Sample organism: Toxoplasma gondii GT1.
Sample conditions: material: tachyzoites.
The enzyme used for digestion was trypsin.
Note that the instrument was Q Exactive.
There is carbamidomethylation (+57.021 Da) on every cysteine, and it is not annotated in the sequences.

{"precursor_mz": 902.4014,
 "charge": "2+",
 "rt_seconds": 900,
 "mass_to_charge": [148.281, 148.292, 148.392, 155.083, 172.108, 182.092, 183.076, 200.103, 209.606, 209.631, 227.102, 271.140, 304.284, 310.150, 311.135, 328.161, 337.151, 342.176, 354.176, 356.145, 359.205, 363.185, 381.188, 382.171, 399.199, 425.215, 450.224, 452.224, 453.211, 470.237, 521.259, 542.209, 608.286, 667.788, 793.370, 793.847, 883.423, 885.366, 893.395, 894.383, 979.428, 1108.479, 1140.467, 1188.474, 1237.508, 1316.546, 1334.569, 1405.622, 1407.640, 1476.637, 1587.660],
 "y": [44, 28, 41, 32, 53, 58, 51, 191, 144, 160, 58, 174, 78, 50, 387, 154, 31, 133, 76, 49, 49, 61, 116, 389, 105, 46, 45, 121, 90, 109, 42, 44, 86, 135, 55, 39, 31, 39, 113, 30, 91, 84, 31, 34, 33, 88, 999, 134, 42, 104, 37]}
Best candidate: QAQAAPEEGENASASSEK
Assignment confidence: 99%
Formula: C71H114N22O33
Share of listed intensity explained: 83%
Bond coverage: 12 of 17
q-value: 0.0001
Protein match: Rhoptry neck protein RON9 (TGGT1_308810A, S7W0X1)
Location: 227-244
Species: Toxoplasma gondii
Order not fixed by the main ion series: Q1-A2, G9-E10, N11-A12, S16-K18
Assigned peaks:
a2	172.108
b2-H2O	182.092
b2-NH3	183.076
b2	200.103
internal PE	227.102
internal AQA	271.140
b3-H2O	310.150
b3-NH3	311.135
b3	328.161
internal AQAA	342.176
internal PEE	356.145
y3	363.185
b4-H2O	381.188
b4-NH3	382.171
b4	399.199
y4	450.224
b5-H2O	452.224
b5-NH3	453.211
b5	470.237
y5	521.259
internal PEEGE	542.209
y6	608.286
y13²⁺	667.788
y8	793.370
y16-H2O²⁺	793.847
prec-H2O²⁺	893.395
y10	979.428
y11	1108.479
y12	1237.508
y13-H2O	1316.546
y13	1334.569
y14	1405.622
y15	1476.637
y16-NH3	1587.660